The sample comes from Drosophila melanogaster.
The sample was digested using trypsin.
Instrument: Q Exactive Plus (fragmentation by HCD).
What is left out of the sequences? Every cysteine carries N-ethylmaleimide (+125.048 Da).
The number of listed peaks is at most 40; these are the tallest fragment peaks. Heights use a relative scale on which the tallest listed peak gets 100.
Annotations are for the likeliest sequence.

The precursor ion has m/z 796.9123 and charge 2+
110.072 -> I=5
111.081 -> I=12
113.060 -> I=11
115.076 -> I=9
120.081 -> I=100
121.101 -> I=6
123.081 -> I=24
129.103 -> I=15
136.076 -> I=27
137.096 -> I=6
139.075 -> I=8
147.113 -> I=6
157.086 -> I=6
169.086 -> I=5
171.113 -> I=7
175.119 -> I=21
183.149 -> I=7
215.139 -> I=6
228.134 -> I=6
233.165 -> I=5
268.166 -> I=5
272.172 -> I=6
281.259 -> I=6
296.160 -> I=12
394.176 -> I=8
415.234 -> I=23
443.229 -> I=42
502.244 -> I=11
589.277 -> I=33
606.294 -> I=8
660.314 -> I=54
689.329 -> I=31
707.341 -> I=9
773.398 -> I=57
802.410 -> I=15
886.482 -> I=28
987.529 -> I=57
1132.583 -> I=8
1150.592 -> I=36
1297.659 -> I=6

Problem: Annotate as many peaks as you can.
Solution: 175.12 is y1; 502.24 is y3; 589.28 is y4; 660.31 is y5; 773.40 is y6; 886.48 is y7; 987.53 is y8; 1150.59 is y9; 1297.66 is y10; 296.16 is b3; 443.23 is b4; 606.29 is b5; 707.34 is b6; 1132.58 is y9-H2O; 689.33 is b6-H2O; 802.41 is b7-H2O; 268.17 is a3; 415.23 is a4; 215.14 is internal-TL; 120.08 is F immonium; 136.08 is Y immonium

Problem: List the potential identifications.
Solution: [Gln->pyro-Glu]-QALFYTLLASCVR
Reliability: 0.99

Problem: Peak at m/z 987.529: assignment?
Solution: For m/z 987.529, the assignment is y8: the last 8 residues (TLLASCVR), charge 1+.